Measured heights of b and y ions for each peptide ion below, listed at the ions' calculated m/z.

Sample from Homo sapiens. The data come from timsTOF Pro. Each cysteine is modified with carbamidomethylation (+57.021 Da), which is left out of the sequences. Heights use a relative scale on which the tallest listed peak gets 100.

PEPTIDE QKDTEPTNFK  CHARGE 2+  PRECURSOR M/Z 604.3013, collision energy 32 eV
509.272=100 y4
606.325=89 y5
735.367=46 y6
836.415=98 y7
951.442=66 y8
1079.537=41 y9

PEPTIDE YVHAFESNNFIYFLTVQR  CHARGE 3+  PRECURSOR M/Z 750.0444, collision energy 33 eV
303.178=63 y2
374.177=24 b6^2
463.758=80 y7^2
471.235=58 b4
503.294=63 y4
531.736=82 b9^2
605.270=100 b10^2
616.378=54 y5
661.812=68 b11^2
743.344=52 b12^2
763.446=45 y6
926.509=40 y7
948.421=21 b8
1039.594=30 y8
1209.532=33 b10
1322.616=31 b11

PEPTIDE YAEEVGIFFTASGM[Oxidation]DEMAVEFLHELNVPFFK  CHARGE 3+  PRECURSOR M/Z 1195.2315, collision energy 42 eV
364.150=55 b3
493.193=51 b4
649.283=78 b6
762.367=61 b7
909.435=52 b8
1056.504=100 b9
1135.037=47 y19^2
1214.072=74 y21^2

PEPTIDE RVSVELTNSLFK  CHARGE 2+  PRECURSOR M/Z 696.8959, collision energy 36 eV
294.181=100 y2
407.265=39 y3
442.277=18 b4
494.297=36 y4
571.320=73 b5
684.404=43 b6
709.388=43 y6
785.452=11 b7
822.472=32 y7
899.495=23 b8
986.527=29 b9
1050.583=20 y9
1099.611=32 b10
1137.615=44 y10
1246.679=30 b11

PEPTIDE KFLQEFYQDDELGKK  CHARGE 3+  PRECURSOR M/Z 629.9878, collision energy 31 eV
332.229=92 y3
389.255=46 b3
445.313=73 y4
466.738=94 y8^2
517.313=66 b4
548.269=15 y9^2
574.356=59 y5
621.804=39 y10^2
646.356=64 b5
686.325=53 y11^2
689.383=70 y6
793.424=100 b6
804.410=99 y7
806.896=55 y13^2
807.378=37 b13^2
880.430=62 y14^2
932.468=60 y8
956.488=68 b7
1095.532=54 y9
1199.573=28 b9
1371.643=38 y11

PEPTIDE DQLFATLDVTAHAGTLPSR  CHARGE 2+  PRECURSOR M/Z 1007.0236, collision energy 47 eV
357.177=88 b3
504.245=36 b4
630.357=82 y6
676.330=100 b6
701.394=75 y7
838.453=62 y8
904.441=59 b8
1003.509=18 b9
1109.606=25 y11
1224.633=17 y12

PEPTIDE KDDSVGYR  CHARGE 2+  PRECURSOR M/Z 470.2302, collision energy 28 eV
338.182=52 y2
395.204=41 y3
494.272=64 y4
545.257=22 b5
581.304=88 y5
696.331=28 y6
811.358=100 y7

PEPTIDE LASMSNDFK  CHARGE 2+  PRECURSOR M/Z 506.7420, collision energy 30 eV
409.208=53 y3
490.233=58 b5
523.251=100 y4
610.283=74 y5
719.303=62 b7
741.324=41 y6
828.356=85 y7
899.393=80 y8

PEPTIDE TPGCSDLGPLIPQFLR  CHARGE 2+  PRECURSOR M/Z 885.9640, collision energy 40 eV
288.203=100 y2
416.160=40 b4
435.271=35 y3
503.192=43 b5
618.219=57 b6
660.383=60 y5
788.324=22 b8
886.551=6 y7
983.604=6 y8
998.461=6 b10
1040.625=50 y9
1111.545=57 b11
1208.598=36 b12
1669.873=6 y15